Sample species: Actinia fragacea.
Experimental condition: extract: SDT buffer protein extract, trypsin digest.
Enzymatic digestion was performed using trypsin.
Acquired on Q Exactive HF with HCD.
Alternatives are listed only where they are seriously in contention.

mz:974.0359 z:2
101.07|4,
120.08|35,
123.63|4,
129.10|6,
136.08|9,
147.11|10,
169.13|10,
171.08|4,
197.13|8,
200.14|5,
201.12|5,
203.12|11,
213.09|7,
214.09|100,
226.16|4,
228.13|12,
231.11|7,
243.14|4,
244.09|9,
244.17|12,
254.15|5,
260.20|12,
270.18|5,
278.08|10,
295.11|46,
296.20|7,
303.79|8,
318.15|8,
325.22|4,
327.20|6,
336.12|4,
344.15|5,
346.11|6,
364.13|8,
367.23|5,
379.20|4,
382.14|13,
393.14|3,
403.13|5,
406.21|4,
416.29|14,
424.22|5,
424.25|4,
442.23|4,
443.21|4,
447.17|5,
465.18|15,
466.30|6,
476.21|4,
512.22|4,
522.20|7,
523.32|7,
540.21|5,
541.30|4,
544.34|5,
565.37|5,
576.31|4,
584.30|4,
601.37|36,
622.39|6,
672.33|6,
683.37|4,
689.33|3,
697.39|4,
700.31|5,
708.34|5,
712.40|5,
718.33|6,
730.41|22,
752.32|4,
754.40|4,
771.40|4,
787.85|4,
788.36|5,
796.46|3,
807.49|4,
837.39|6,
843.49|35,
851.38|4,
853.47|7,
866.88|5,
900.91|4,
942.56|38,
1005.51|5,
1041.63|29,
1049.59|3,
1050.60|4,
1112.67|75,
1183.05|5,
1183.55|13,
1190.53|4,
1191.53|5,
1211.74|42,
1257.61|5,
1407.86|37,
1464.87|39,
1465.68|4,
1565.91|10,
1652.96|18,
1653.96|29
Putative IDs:
1. FM[Oxidation]STGPVVAVVLEGQGVIK, probability 0.99
Mods: oxidation on M2
Elemental formula: C88H147N21O26S
Theoretical neutral mass: 1946.0547 Da
Bonds covered: 15 of 18
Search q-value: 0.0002
Protein: Nucleoside diphosphate kinase (LOC116296968, A0A6P8I8H1)
Position in protein: 68-86
Residues the ladder does not order: F1-M2, P6-V7, G16-V17
Peak labels: 101.07: imm Q, 120.08: imm F, 129.10: y1-H2O, 147.11: y1, 169.13: int. PV-CO, 197.13: int. PV, 231.11: b2-CH4SO, 243.14: int. LE, 254.15: int. GPV, 260.20: y2, 270.18: int. VVA, 295.11: b2, 296.20: int. PVV, 318.15: b3-CH4SO, 336.12: int. M[Oxidation]ST, 364.13: b3-H2O, 367.23: int. PVVA, 382.14: b3, 393.14: int. M[Oxidation]STG, 416.29: y4, 465.18: b4-H2O, 466.30: int. PVVAV, 476.21: b5-CH4SO, 512.22: a5, 522.20: b5-H2O, 540.21: b5, 544.34: y5, 565.37: int. PVVAVV, 601.37: y6, 672.33: b7-CH4SO, 712.40: y7-H2O, 718.33: b7-H2O, 730.41: y7, 771.40: b8-CH4SO, 843.49: y8, 942.56: y9, 1005.51: b10, 1041.63: y10, 1112.67: y11, 1211.74: y12, 1407.86: y14, 1464.87: y15, 1565.91: y16, 1652.96: y17, 1653.96: y17 13C